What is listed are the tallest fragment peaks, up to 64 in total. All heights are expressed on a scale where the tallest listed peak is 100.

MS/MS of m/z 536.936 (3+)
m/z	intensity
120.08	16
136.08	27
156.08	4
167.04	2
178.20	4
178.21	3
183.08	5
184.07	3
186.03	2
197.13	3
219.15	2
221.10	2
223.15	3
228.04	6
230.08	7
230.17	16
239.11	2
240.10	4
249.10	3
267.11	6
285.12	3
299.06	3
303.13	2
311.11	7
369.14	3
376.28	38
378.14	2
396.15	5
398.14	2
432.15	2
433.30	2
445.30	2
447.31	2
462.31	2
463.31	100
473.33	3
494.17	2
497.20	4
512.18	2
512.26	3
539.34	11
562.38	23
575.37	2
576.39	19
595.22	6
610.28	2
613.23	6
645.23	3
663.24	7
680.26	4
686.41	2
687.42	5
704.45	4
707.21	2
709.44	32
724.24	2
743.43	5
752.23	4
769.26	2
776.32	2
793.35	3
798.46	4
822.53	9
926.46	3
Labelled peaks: y1 +K(tmt) = 376.28, y2 +S = 463.31, y3 +L = 576.39, y4 +Q = 704.45, b2 +YM(ox) = 311.11, b3 +S = 398.14, b4 +N = 512.18, b5 +T = 613.23, y2-H2O = 445.30, y2-H2O(2+) = 223.15, y4-NH3 = 687.42, b4-H2O = 494.17, b5-H2O = 595.22, SNT-H2O internal = 285.12, SNT internal = 303.13, imm Y = 136.08, tag ion = 230.17
Ranking:
#1 YM(ox)SNTYEQLSK(tmt), 90%
Modifications: oxidation on M2 and a TMT 6/10/11-plex tag on K11 | Molecular formula: C67[13C]4H110N15[15N]O24S | Monoisotopic mass: 1607.7704 Da | Bond coverage: 8 of 10 | From protein: Ubiquitin carboxyl-terminal hydrolase 4 (Usp4, P35123) | Location: 187-197 | Taxon: Mus musculus | Neutral mass: 1607.786 Da | Residues the ladder does not order: Y1-M2, Y6-E7

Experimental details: The sample derives from Mus musculus. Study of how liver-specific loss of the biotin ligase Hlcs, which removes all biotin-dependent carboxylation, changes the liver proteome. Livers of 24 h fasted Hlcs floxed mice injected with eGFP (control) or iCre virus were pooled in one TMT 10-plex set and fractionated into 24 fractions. The sample: run type: fraction series; material: liver; genotype: Hlcs floxed; time: 24 h fasted; tmt mix: eGFP-injected control and iCre-injected Hlcs liver knockout; fraction: 24. The proteins had been digested by trypsin. These are HCD spectra acquired on Orbitrap Fusion Lumos.